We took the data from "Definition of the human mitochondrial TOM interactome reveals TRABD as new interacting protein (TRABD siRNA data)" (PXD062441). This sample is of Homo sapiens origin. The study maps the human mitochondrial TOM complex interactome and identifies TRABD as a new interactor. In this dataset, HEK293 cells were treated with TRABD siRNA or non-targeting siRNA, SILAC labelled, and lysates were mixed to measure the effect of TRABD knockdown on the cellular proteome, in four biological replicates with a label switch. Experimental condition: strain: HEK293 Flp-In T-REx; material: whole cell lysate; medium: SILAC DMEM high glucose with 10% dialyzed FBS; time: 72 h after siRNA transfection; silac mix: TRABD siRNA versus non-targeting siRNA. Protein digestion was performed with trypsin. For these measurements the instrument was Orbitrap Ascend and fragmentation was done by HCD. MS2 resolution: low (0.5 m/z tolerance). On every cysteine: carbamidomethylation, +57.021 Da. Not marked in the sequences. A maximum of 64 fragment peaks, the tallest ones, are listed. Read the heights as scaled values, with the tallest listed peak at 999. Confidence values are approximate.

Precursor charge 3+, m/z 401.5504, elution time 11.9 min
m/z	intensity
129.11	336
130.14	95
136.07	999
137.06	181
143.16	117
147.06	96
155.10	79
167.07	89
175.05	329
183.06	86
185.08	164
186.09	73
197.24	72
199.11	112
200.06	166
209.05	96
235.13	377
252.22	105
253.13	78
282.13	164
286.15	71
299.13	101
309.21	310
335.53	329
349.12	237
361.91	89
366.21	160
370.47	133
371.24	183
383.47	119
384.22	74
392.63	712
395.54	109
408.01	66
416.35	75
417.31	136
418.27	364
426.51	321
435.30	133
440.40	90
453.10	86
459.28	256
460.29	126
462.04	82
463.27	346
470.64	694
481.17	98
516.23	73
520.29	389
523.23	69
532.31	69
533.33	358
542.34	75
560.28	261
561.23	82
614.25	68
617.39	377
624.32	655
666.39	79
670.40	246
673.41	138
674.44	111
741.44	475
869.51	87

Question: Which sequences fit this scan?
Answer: YVAQAHDK[+8.0142]PR[+10.0083]
Assignment confidence: secure
Could also be: nothing close

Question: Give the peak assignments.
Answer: 136.07 = immonium Y, 185.08 = y1, 235.13 = a2, 282.13 = y2, 335.53 = y5++ or b6++, 371.24 = y6++, 384.22 = b7-H2O++, 395.54 = precursor-H2O+++, 418.27 = y3, 435.30 = y7++, 470.64 = y8++, 520.29 = y9++, 533.33 = y4 or b5, 670.40 = y5 or b6, 741.44 = y6, 869.51 = y7

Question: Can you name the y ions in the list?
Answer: y1, y2, y3, y6, y7, y8 and y9.